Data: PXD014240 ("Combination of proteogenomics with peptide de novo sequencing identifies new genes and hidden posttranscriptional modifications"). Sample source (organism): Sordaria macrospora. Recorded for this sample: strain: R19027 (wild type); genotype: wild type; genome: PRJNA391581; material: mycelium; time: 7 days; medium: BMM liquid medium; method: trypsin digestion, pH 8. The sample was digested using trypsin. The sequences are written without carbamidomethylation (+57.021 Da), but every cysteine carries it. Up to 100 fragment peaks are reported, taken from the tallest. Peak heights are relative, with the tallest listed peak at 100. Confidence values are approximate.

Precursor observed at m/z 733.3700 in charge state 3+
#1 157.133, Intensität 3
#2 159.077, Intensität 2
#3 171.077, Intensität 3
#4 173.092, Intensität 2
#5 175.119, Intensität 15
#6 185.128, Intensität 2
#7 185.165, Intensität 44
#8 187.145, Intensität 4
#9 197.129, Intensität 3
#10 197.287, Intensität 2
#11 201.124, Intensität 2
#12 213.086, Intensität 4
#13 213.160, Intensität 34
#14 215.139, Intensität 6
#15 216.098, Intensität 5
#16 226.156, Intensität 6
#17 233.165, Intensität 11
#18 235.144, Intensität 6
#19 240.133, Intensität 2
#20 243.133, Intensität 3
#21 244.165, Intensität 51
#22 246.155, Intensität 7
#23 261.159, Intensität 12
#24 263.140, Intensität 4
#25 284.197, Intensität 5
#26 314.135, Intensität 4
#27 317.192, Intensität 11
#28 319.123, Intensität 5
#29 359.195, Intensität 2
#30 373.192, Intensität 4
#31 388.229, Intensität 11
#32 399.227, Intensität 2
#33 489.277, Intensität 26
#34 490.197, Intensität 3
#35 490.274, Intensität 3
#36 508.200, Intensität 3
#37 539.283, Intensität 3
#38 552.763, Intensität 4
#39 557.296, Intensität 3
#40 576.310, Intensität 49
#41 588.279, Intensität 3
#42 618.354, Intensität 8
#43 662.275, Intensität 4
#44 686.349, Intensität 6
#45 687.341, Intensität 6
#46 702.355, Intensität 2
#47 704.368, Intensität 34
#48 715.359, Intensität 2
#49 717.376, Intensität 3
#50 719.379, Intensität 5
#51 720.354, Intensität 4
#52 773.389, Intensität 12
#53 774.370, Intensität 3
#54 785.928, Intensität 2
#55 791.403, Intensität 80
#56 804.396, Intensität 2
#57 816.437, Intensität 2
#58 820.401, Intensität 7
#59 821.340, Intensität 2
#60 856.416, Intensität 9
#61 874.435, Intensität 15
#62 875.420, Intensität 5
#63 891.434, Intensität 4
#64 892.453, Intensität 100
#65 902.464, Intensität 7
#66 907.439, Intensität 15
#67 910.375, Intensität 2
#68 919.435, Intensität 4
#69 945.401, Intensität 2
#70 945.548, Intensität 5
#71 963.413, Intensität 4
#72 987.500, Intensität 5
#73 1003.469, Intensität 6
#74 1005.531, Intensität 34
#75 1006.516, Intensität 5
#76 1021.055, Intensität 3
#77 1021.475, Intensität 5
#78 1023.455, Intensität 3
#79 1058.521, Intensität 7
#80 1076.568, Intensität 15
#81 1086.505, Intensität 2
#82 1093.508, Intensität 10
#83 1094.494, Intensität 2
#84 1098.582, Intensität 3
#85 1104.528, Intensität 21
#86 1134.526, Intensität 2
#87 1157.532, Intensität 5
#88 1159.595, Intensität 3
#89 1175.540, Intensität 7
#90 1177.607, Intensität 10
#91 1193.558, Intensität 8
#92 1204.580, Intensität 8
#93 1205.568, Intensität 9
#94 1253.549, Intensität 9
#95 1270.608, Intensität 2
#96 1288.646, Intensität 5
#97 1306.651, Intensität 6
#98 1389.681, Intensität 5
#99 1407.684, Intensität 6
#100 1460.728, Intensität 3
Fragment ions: 175.119 = y1, 246.155 = y2, 317.192 = y3, 388.229 = y4, 489.277 = y5, 576.310 = y6, 704.368 = y7, 1005.531 = y10, 1076.568 = y11, 1177.607 = y12, 213.160 = b2, 284.197 = b3, 399.227 = b4, 557.296 = b6, 720.354 = b7, 791.403 = b8, 892.453 = b9, 1021.475 = b10, 1193.558 = b12, 1306.651 = b13, 1407.684 = b14, 686.349 = y7-H2O, 687.341 = y7-NH3, 774.370 = y8-NH3, 875.420 = y9-NH3, 1159.595 = y12-H2O, 1460.728 = y15-H2O, 891.434 = y18-H2O^2+, 539.283 = b6-H2O, 702.355 = b7-H2O, 773.389 = b8-H2O, 874.435 = b9-H2O, 1003.469 = b10-H2O, 1104.528 = b11-H2O, 1175.540 = b12-H2O, 1288.646 = b13-H2O, 1389.681 = b14-H2O, 185.165 = a2, 157.133 = internal LA-CO, 159.077 = internal GT, 173.092 = internal AT, 185.128 = internal LA, 187.145 = internal LT-CO, 197.129 = internal LT-H2O, 215.139 = internal LT, 216.098 = internal SQ
Peptide call: VLADGTYATETALTSQSTAAAR
Posterior probability: 0.99
Mods: none
Molecular formula: C92H152N26O36
Monoisotopic mass: 2197.0863 Da
Precursor mass error: +0.9 ppm
Share of listed intensity explained: 68%
Cleavages seen: 19 of 21
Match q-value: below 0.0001
From protein: Coatomer subunit beta (SMACR_07343, A0A8S8ZH61)
Position in protein: 520-541
Protein's organism: Sordaria macrospora